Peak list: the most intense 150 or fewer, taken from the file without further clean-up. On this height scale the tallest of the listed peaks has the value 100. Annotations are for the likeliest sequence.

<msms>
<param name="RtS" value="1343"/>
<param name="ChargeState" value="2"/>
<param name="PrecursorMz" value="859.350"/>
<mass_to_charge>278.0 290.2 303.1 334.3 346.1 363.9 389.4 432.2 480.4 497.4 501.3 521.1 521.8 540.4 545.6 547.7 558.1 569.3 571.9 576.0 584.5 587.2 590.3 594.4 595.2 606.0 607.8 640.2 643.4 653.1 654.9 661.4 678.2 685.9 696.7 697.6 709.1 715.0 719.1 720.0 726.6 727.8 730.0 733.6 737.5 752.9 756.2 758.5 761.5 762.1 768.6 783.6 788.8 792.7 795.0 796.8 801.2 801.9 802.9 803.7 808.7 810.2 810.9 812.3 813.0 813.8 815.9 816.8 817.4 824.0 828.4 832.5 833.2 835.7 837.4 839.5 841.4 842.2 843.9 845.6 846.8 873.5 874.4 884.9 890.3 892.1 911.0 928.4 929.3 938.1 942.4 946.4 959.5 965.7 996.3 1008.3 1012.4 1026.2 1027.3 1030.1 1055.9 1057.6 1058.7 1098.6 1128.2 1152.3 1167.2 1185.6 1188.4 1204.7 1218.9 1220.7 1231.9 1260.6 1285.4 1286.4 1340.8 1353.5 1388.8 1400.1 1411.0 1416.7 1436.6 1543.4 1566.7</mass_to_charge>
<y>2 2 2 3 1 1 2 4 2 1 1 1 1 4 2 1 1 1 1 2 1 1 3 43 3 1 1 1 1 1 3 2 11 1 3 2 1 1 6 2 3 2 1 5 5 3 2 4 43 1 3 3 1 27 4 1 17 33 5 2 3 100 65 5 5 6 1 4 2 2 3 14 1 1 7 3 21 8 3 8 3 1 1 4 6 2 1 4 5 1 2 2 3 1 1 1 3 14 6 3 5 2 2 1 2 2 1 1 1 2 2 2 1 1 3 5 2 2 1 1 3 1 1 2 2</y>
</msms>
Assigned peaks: 594.4 is y(5) | 761.5 is y(6) +S[Phospho] | 890.3 is y(7) +E | 1286.4 is y(11) | 432.2 is b(4) | 590.3 is b(6) +SA | 828.4 is b(8) +AS[Phospho] | 959.5 is y(8)-H3PO4 | 1026.2 is b(10)-H3PO4 | 929.3 is a(9) | 810.2 is parent-H3PO4 2+ | 595.2 is y(5) M+1 | 1027.3 is b(10)-H3PO4 M+1
Candidates, best first:
* TTNDSAAS[Phospho]ES[Phospho]PPPKR - 0.99
Chemical formula: C63H106N20O32P2
Calculated monoisotopic mass: 1716.6757 Da
Explained intensity: 36%
Bond coverage: 5 of 14
Organism: Mus musculus
Order not fixed by the main ion series: T1-D4, S5-A6, A7-S8, P11-R15

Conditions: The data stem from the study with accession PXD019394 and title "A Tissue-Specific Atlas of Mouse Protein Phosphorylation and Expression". Taxonomy: Mus musculus. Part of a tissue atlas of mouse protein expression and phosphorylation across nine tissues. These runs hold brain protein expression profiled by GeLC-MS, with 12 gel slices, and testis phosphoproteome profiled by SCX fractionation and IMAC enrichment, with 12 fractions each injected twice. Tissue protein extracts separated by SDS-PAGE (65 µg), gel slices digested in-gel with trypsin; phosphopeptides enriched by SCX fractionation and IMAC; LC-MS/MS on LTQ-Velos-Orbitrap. The sample: run type: fraction series; material: testis; extract: phosphopeptides, SCX-IMAC enrichment; fraction: 7. Protease used: trypsin. The method of fragmentation was CID. Fragment tolerance: 0.5 m/z.